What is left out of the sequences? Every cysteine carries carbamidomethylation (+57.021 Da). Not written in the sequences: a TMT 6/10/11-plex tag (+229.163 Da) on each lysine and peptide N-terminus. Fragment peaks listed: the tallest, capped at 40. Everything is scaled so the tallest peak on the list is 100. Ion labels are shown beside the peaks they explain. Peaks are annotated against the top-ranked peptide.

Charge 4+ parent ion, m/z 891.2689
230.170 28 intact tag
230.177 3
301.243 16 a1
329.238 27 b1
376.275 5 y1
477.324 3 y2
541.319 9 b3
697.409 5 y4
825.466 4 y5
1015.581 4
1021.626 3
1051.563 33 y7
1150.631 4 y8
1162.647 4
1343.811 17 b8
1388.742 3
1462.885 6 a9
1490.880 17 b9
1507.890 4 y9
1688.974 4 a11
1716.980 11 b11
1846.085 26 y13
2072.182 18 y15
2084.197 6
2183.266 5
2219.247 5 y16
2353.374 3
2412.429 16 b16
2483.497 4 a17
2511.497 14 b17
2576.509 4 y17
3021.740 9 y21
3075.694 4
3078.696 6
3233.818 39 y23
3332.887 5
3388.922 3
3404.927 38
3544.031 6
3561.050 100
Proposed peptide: VPDQGFIKFPEPGAIKVPEQGYTK (confidence 99%)
Mods: only the fixed ones | Formula: C156[13C]16H269N33[15N]4O43 | Mass error: +1.3 ppm | Matched intensity: 63% | Bond coverage: 13 of 23 | Taxon: Homo sapiens

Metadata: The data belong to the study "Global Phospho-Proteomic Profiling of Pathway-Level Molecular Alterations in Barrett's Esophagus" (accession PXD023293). Biological source: Homo sapiens. The sample: material: esophageal biopsy; multiplexed: Barrett's esophagus, paired adjacent normal and non-Barrett's control biopsies. Enzyme: trypsin. Analysis was carried out on Q Exactive HF-X. Note that fragments of known charge are reported as if singly charged.